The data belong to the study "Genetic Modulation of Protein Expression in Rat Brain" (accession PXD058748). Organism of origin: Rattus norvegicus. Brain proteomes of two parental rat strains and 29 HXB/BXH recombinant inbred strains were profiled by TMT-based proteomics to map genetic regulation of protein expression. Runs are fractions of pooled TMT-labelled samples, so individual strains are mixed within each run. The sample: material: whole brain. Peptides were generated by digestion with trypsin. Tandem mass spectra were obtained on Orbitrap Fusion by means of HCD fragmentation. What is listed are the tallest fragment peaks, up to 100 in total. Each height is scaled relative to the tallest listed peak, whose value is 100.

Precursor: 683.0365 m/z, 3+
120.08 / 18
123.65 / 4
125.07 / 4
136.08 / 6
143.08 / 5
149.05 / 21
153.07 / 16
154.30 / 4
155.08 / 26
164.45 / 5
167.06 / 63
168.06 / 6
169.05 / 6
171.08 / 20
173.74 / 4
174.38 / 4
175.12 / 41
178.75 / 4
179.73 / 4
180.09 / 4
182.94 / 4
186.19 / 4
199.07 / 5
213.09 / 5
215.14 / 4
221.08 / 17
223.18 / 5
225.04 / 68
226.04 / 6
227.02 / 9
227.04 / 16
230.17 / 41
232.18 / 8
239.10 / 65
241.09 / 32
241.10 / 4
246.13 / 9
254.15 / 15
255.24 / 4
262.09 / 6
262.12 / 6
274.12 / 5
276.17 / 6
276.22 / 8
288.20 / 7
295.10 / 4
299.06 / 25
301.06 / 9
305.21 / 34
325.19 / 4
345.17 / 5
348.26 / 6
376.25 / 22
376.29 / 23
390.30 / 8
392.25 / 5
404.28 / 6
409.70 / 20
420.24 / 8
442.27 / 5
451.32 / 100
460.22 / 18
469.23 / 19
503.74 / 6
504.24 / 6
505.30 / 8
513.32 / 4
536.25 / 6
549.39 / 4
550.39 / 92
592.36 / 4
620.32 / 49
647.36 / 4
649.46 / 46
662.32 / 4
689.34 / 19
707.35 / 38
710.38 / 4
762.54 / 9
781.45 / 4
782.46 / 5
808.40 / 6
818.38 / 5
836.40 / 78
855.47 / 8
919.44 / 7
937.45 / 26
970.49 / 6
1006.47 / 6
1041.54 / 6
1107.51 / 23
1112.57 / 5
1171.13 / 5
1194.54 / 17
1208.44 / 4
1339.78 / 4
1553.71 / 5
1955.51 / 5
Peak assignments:
  451.32 y1 +K(tmtpro)
  550.39 y2 +V
  649.46 y3 +V
  762.54 y4 +I
  376.25 b1 +(tmtpro)-A
  505.30 b2 +E
  620.32 b3 +D
  707.35 b4 +S
  836.40 b5 +E
  937.45 b6 +T
  689.34 b4-H2O
  818.38 b5-H2O
  919.44 b6-H2O
  1006.47 b7-H2O
  1107.51 b8-H2O
  348.26 a1
  808.40 a5
  305.21 cleaved tag
Sequence: (tmtpro)-AEDSETSTC(cam)IVVK(tmtpro) (almost certain)
PTMs: a TMTpro tag on the N-terminus, carbamidomethylation on C9 and a TMTpro tag on K13 | Chemical formula: C74[13C]14H149N17[15N]4O31S | Theoretical neutral mass: 2046.0800 Da | Bonds covered: 10 of 12 | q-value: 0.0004 | From protein: Prolyl endopeptidase-like (Prepl, Q5HZA6) | Organism: Rattus norvegicus | Observed mass: 2046.088 Da